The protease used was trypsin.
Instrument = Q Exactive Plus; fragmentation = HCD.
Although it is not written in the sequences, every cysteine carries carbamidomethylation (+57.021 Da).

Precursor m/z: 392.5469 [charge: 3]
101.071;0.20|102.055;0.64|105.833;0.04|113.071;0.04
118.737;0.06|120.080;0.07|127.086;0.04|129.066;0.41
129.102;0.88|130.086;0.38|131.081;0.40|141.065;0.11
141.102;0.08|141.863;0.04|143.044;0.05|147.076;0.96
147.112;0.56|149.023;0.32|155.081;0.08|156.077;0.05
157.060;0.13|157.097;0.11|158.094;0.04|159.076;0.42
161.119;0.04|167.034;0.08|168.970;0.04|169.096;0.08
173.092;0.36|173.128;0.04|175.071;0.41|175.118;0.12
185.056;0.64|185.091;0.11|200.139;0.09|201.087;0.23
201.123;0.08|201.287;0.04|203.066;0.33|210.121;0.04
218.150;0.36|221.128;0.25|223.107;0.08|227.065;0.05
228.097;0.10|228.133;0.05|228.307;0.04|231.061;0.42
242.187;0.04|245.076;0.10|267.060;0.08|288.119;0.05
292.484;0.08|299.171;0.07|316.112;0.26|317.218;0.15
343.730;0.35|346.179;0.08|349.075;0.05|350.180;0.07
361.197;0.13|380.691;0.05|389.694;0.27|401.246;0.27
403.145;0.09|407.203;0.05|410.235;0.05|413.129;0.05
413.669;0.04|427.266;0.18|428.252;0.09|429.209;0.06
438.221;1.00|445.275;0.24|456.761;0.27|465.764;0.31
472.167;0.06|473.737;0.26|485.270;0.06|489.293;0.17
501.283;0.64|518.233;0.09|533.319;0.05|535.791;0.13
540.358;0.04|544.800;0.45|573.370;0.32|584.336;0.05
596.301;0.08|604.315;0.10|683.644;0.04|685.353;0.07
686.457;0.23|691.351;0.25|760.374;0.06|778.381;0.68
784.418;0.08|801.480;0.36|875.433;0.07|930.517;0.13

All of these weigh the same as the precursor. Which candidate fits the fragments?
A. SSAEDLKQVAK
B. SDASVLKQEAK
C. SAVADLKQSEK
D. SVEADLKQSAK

Option A.

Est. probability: 0.99
Fragment matches: 147.076 = a2+, 129.102 = y1-H2O+, 501.283 = y9++, 102.055 = immonium E, 147.112 = y1+, 544.800 = y10++, 175.071 = b2+, 130.086 = y1-NH3+, 801.480 = y7+, 218.150 = y2+, 343.730 = y6++, 573.370 = y5+, 465.764 = y8++, 456.761 = y8-H2O++, 401.246 = y7++, 316.112 = int(AED), 445.275 = y4+, 686.457 = y6+, 101.071 = immonium Q, 427.266 = y4-H2O+, 317.218 = y3+, 930.517 = y8+, 157.060 = b2-H2O+, 535.791 = y10-H2O++, 228.097 = b3-H2O+, 200.139 = y2-H2O+, 403.145 = int(SAED), 428.252 = y4-NH3+, 201.123 = y2-NH3+, 299.171 = int(QVA), 485.270 = int(DLKQ), 472.167 = b5-H2O+, 288.119 = int(SAE)
Likely also present: DDAPSSDKWR (3+), giving 175.118 = y1+, 231.061 = b2+, 361.197 = y2+, 489.293 = y3+, 604.315 = y4+, 691.351 = y5+, 778.381 = y6+, 875.433 = y7+